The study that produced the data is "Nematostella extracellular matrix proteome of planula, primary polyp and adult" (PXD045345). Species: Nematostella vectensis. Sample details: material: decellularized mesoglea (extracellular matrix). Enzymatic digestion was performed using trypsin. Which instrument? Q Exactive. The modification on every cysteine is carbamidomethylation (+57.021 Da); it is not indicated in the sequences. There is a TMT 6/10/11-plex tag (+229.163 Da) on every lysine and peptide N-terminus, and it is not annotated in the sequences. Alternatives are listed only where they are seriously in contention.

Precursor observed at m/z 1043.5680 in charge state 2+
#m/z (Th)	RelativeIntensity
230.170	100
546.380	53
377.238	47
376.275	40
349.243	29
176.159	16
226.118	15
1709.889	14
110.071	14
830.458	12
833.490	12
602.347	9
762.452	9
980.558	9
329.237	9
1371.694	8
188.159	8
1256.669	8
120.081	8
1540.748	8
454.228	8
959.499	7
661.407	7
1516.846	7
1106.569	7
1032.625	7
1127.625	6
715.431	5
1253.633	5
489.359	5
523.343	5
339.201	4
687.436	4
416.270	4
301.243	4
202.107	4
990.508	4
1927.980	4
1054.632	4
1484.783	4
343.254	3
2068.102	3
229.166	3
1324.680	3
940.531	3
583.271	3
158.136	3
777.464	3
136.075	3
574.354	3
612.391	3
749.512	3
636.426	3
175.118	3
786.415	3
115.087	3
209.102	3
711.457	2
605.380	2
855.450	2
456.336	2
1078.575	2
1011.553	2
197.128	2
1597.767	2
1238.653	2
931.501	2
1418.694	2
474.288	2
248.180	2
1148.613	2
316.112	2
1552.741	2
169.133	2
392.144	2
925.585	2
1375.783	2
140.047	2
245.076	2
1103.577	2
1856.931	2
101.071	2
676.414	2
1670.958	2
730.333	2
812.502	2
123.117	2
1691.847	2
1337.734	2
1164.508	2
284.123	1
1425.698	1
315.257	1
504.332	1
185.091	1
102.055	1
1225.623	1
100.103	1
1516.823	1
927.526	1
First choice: FPQIDEFFATDGIK
Confidence in the match: confident, 99%
Lower-ranked matches: none found
Mods: only the fixed ones; Precursor error: +1.3 ppm; Explained intensity: 72%; Taxon: Nematostella vectensis; Order not shown by the fragments: none
Assignments: 101.071 (immonium Q), 102.055 (immonium E), 120.081 (immonium F), 226.118 (int(PQ)), 230.170 (tag ion), 245.076 (int(DE)), 339.201 (int(PQI)), 349.243 (a1), 376.275 (y1), 377.238 (b1), 392.144 (int(DEF)), 454.228 (int(PQID)), 474.288 (b2), 489.359 (y2), 546.380 (y3), 574.354 (a3), 583.271 (int(PQIDE)), 602.347 (b3), 661.407 (y4), 687.436 (a4), 715.431 (b4), 730.333 (int(PQIDEF)), 762.452 (y5), 830.458 (b5), 833.490 (y6), 855.450 (y13++), 931.501 (a6), 959.499 (b6), 980.558 (y7), 1078.575 (a7), 1106.569 (b7), 1127.625 (y8), 1238.653 (y9-H2O), 1253.633 (b8), 1256.669 (y9), 1324.680 (b9), 1371.694 (y10), 1484.783 (y11), 1540.748 (b11), 1597.767 (b12), 1709.889 (y13)